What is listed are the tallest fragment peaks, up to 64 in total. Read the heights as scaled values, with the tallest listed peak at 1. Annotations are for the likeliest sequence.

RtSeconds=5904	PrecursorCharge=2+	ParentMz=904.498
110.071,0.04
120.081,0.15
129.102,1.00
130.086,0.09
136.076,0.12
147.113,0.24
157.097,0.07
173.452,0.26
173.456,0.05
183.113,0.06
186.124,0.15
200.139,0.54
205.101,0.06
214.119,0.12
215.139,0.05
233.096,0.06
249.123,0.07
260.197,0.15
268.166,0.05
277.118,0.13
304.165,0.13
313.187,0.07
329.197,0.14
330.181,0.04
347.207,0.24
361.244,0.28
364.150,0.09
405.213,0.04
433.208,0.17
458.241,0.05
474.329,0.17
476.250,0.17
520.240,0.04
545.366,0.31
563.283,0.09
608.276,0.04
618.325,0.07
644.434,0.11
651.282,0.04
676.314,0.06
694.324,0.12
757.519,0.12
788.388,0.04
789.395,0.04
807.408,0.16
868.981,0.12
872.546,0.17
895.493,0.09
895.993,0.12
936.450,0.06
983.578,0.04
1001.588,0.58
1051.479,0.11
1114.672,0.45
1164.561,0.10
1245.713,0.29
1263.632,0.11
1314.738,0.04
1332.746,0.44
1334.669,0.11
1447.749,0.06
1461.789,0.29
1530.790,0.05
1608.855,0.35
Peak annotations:
ion	m/z
y1 +K	147.113
y2 +I	260.197
y3 +T	361.244
y4 +L	474.329
y5 +A	545.366
y6 +V	644.434
y7 +L	757.519
y8 +D	872.546
y9 +E	1001.588
y10 +I	1114.672
y11 +M	1245.713
y12 +S	1332.746
y13 +E	1461.789
y14 +F	1608.855
y15++ +K	868.981
b2 +AK	200.139
b3 +F	347.207
b4 +E	476.250
b5 +S	563.283
b6 +M	694.324
b7 +I	807.408
b8 +E	936.450
b9 +D	1051.479
b10 +L	1164.561
b11 +V	1263.632
b12 +A	1334.669
b13 +L	1447.749
y1-H2O	129.102
y1-NH3	130.086
y9-H2O	983.578
y12-H2O	1314.738
b2-NH3	183.113
b3-H2O	329.197
b3-NH3	330.181
b4-H2O	458.241
b6-H2O	676.314
b7-H2O	789.395
b14-H2O	1530.790
prec-H2O++	895.493
prec-NH3++	895.993
int LT	215.139
int FE-CO	249.123
int FE	277.118
int FES	364.150
int KFE	405.213
immonium F	120.081
Potential peptides:
1. AKFESMIEDLVALTIK (99%)
Modified residues: none
Elemental formula: C82H138N18O25S
Cleavages seen: 15 of 15
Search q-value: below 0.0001
Observed mass: 1806.981 Da

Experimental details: The study's record names Sulfurospirillum multivorans and Sulfurospirillum cavolei NBRC 109482. Recorded for this sample: material: cells; extract: crude extract, short SDS gel cleanup. Proteolytic enzyme: trypsin. Note that the data were acquired on Orbitrap Fusion with HCD fragmentation.